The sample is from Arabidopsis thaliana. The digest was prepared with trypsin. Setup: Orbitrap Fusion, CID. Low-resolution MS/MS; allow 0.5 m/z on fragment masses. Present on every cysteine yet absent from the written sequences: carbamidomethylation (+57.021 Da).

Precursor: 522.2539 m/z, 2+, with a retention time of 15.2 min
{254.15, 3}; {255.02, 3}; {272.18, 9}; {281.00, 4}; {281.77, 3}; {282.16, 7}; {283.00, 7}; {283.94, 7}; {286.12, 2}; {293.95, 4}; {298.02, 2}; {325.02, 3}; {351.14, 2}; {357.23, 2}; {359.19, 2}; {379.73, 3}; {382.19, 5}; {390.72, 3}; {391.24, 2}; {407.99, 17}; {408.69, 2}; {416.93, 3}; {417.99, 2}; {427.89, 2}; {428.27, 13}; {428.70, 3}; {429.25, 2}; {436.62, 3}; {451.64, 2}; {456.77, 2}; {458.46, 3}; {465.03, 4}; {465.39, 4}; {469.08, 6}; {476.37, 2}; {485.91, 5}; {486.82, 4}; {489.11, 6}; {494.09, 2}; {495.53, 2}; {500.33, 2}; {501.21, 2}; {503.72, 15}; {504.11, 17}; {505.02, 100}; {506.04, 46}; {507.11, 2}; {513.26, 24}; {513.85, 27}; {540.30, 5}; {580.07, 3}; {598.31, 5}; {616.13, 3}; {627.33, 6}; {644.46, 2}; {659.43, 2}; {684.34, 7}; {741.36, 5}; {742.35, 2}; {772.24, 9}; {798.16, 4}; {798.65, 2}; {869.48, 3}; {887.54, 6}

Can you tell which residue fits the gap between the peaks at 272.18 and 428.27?
Observed 156.09, residue mass 156.10, matched to arginine (R).

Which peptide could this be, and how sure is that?
GGGGGGGSERPR
Est. probability: 99%
Also possible: nothing close

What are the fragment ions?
{"254.15": "y2-H2O", "272.18": "y2", "286.12": "b5", "325.02": "b6-H2O", "382.19": "b7-H2O", "407.99": "y8++", "428.27": "y3", "469.08": "b8-H2O", "513.26": "precursor-H2O++", "540.30": "y4-NH3", "616.13": "b9", "627.33": "y5-NH3", "644.46": "y5", "684.34": "y6-NH3", "741.36": "y7-NH3", "742.35": "y7-NH3 M+1", "772.24": "b10", "869.48": "b11"}

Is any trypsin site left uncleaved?
None were missed.